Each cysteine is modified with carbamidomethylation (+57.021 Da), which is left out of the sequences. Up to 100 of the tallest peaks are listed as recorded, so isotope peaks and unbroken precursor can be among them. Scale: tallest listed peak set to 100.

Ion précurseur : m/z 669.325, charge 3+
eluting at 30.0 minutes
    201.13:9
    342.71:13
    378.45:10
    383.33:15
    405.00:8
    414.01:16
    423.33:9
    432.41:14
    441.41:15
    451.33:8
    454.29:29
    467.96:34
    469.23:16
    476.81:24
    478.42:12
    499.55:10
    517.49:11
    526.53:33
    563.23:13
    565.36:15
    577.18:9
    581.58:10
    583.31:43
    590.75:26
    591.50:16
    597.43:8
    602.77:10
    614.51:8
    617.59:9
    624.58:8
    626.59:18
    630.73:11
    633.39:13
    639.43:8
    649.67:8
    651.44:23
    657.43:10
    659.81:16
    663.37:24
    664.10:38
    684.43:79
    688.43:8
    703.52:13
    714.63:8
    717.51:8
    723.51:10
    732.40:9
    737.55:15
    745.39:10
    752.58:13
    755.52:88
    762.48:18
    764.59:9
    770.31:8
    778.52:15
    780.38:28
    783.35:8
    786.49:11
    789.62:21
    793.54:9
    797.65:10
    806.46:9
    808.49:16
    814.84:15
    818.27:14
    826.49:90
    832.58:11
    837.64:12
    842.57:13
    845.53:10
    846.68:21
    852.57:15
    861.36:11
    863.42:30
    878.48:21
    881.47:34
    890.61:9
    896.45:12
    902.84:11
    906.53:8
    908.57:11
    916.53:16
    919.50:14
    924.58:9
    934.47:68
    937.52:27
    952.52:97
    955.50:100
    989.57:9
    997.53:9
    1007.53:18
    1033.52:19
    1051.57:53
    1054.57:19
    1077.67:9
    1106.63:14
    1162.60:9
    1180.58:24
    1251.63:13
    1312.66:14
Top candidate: EALHEAETAVEAATEAHAR, probability 99%
Molecular formula: C83H132N26O32
Matched intensity: 60%
Backbone bonds with an ion: 14 of 18
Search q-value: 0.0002
Peaks accounted for: y9 at 955.50; b9 at 952.52; y8 at 826.49; y7 at 755.52; y6 at 684.43; b9-H2O at 934.47; b10 at 1051.57; y5 at 583.31; b9-H2O(2+) at 467.96; b8 at 881.47; b10(2+) at 526.53; b8-H2O at 863.42; y4 at 454.29; b7 at 780.38; b11(2+) at 590.75; b11 at 1180.58; b9(2+) at 476.81; b6 at 651.44; y10 at 1054.57; b10-H2O at 1033.52; b12(2+) or y18(3+) at 626.59; b18(2+) at 916.53; y8-H2O at 808.49; y3 at 383.33; y5-H2O or y16(3+) at 565.36; y15(2+) at 778.52; b8(2+) at 441.41; b14-H2O(2+) at 703.52; b6-H2O at 633.39; b12 at 1251.63; y9(2+) at 478.42; b10-H2O(2+) at 517.49; y7(2+) at 378.45; b11-H2O at 1162.60; b2 at 201.13; a4 at 423.33; b4 at 451.33; y8-H2O(2+) at 405.00

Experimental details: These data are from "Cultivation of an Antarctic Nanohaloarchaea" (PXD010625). The digest was prepared with trypsin. Note that the instrument was Orbitrap Fusion Lumos. Expect fragment mass errors of up to 0.5 m/z.